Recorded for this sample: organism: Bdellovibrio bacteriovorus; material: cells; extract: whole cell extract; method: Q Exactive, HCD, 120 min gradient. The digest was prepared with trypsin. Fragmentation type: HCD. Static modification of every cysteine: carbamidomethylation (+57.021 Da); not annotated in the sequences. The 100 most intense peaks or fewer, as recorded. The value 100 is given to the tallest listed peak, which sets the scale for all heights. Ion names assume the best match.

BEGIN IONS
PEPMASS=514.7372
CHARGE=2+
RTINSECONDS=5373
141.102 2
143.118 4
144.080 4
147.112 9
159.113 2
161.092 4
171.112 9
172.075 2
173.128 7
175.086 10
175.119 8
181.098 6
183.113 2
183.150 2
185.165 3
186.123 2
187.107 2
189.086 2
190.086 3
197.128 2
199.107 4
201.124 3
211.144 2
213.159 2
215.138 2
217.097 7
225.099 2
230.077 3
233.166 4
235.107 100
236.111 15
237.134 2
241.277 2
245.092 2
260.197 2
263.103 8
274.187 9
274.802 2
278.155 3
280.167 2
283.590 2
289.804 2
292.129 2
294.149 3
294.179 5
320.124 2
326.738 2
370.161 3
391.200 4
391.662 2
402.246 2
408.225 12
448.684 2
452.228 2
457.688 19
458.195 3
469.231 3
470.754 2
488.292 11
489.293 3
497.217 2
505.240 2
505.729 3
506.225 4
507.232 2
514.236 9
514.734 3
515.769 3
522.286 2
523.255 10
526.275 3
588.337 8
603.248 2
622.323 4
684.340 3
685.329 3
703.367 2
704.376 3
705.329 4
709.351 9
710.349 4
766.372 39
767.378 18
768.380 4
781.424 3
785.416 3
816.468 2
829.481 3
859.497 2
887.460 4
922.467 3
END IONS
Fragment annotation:
m/z 147.112: y1
m/z 294.179: y2
m/z 408.225: y3
m/z 523.255: y4
m/z 622.323: y5
m/z 709.351: y6
m/z 766.372: y7
m/z 263.103: b2
m/z 320.124: b3
m/z 506.225: b5
m/z 391.200: y3-NH3
m/z 505.240: y4-H2O
m/z 245.092: b2-H2O
m/z 603.248: b6-H2O
m/z 235.107: a2
m/z 292.129: a3
m/z 505.729: p-H2O^2
m/z 514.734: p^2
m/z 159.113: int(SV-CO)
m/z 187.107: int(SV)
m/z 230.077: int(DN)
m/z 236.111: a2 isotope
m/z 507.232: b5 isotope
m/z 710.349: y6 isotope
m/z 767.378: y7 isotope
m/z 768.380: y7 2nd isotope
Best match: DFGSVDNFK
Confidence: almost certain
Also possible: none
Calculated mass: 1027.4611 Da
Precursor mass error: -1.2 ppm
Backbone bonds with an ion: 7 of 8
Neutral mass: 1027.460 Da
Order taken from the database: D1-F2